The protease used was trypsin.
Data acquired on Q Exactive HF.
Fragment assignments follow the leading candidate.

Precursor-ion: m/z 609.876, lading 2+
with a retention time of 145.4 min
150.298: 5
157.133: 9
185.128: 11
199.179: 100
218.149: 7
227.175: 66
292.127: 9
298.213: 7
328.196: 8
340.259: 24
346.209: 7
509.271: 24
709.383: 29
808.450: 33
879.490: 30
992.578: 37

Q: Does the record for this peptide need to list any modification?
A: Modifications to report: none.

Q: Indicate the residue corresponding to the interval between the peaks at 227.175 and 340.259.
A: Between the peaks lies a gap of 113.084, matching leucine or isoleucine (L/I), for which the residue mass is 113.084.

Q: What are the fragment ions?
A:
y2 218.149
y3 346.209
y4 509.271
y6 709.383
y7 808.450
y8 879.490
y9 992.578
b2 227.175
b3 340.259
y3-H2O 328.196
a2 199.179
int. LA-CO 157.133
int. LA 185.128
int. YQ 292.127
int. ILA 298.213

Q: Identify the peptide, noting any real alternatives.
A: IILAVSIYQAK (high, 99%)